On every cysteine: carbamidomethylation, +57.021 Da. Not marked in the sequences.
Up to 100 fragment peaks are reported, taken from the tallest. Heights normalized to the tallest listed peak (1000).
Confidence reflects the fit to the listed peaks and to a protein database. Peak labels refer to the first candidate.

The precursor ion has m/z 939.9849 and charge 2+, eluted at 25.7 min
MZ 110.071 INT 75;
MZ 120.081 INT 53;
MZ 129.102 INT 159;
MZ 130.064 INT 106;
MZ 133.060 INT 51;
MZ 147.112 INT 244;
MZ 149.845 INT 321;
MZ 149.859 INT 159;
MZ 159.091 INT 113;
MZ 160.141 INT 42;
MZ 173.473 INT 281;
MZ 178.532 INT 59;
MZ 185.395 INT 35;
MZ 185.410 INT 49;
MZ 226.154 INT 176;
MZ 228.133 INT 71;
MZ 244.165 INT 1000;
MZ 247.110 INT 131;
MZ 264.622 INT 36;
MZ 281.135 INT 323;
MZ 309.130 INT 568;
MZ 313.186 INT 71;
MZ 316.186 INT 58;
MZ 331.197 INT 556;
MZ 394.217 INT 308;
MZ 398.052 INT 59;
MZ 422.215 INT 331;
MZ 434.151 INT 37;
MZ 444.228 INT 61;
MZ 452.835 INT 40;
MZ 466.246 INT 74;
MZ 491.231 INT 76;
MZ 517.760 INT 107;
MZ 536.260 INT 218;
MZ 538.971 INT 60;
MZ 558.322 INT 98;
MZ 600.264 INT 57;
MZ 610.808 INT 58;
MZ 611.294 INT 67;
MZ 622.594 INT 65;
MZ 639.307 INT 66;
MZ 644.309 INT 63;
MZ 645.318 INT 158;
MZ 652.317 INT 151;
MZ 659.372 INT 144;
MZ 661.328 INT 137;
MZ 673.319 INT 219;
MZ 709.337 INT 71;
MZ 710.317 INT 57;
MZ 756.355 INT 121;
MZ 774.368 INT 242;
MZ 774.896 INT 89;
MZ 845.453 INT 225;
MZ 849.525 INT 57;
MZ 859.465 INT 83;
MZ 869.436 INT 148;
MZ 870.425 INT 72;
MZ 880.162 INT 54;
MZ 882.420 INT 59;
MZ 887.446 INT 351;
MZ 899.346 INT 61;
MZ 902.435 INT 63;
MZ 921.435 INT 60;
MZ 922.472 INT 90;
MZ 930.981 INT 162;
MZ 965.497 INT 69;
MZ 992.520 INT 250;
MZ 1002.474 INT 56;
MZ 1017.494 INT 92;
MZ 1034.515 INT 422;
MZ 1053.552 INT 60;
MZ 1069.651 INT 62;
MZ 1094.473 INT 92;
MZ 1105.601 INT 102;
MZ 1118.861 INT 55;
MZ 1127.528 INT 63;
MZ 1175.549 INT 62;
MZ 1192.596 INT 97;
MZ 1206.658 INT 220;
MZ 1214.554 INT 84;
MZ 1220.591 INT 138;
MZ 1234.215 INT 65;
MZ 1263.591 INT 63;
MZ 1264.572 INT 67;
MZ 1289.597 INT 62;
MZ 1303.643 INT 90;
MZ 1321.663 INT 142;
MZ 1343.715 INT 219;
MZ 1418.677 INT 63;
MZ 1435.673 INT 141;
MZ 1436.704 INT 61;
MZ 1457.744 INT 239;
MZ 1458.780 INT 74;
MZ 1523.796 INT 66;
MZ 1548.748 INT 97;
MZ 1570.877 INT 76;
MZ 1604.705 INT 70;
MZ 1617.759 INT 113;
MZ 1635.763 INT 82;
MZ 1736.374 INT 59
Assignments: 110.07 = Imm-H, 120.08 = Imm-F, 129.10 = y1-18, 147.11 = y1, 159.09 = Imm-W, 226.15 = y2-18, 228.13 = int. IN, 244.17 = y2, 281.14 = a4, 309.13 = b4, 313.19 = y3-18, 331.20 = y3, 394.22 = a5, 422.22 = b5, 444.23 = b9^2, 517.76 = b10^2, 536.26 = b6, 558.32 = y5, 610.81 = b11^2, 645.32 = a7, 652.32 = b12-18^2, 659.37 = y6, 661.33 = b12^2, 673.32 = b7, 709.34 = b13-18^2, 756.36 = b8-18, 774.37 = b8, 774.90 = b14^2, 845.45 = y7, 869.44 = b9-18, 870.43 = b9-17, 887.45 = b9, 930.98 = p-18^2, 992.52 = y8, 1017.49 = b10-17, 1034.52 = b10, 1105.60 = y9, 1192.60 = a11, 1206.66 = y10, 1220.59 = b11, 1303.64 = b12-18, 1321.66 = b12, 1343.72 = y11, 1418.68 = b13-17, 1435.67 = b13, 1457.74 = y12, 1548.75 = b14
Peptide: GGGHINHTIFWTNLSPK
Probability correct: 99%
Modified residues: none; Formula: C86H127N25O23; Theoretical neutral mass: 1877.9537 Da; Intensity explained: 69%; Protein: Superoxide dismutase [Mn], mitochondrial (Sod2, P09671); Peptide ends: one end was not made by the enzyme; Order not shown by the fragments: G1-H4

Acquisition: The sample was obtained from Mus musculus. Recorded for this sample: material: liver tissue; health: normal tissue. Proteins were cut into peptides with trypsin. Fragment spectra were generated by HCD and measured on Orbitrap Fusion.